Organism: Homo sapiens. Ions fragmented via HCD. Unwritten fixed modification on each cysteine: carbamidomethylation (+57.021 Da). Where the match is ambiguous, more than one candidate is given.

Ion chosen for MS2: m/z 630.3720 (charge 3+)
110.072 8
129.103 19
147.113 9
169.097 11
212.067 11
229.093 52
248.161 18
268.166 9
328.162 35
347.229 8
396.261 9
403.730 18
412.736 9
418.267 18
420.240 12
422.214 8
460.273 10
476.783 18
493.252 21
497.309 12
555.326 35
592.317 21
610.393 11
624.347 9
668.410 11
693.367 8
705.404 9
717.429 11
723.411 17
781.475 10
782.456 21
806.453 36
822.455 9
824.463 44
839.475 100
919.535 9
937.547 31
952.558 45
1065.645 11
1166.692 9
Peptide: NNVKPAVTLLGNIHAVTK
Reliability: 0.99
Lower-ranked matches: none
Formula: C84H145N25O24
Calculated monoisotopic mass: 1888.0894 Da
Intensity explained: 91%
Cleavages seen: 15 of 17
From protein: 2-hydroxyacyl-CoA lyase 1 (HACL1, Q9UJ83)
Species: Homo sapiens
Assigned peaks: 147.113 is y1 +K, 248.161 is y2 +T, 347.229 is y3 +V, 418.267 is y4 +A, 555.326 is y5 +H, 668.410 is y6 +I, 782.456 is y7 +N, 839.475 is y8 +G, 420.240 is y8^2+, 952.558 is y9 +L, 476.783 is y9^2+, 1065.645 is y10 +L, 1166.692 is y11 +T, 717.429 is y14^2+ +PAV, 781.475 is y15^2+ +K, 229.093 is b2 +NN, 328.162 is b3 +V, 624.347 is b6 +KPA, 723.411 is b7 +V, 824.463 is b8 +T, 412.736 is b8^2+, 937.547 is b9 +L, 129.103 is y1-H2O, 822.455 is y8-NH3, 212.067 is b2-NH3, 705.404 is b7-H2O, 806.453 is b8-H2O, 403.730 is b8-H2O^2+, 919.535 is b9-H2O, 460.273 is b9-H2O^2+, 169.097 is internal PA, 268.166 is internal PAV, 396.261 is internal VKPA, 422.214 is internal GNIH, 110.072 is imm H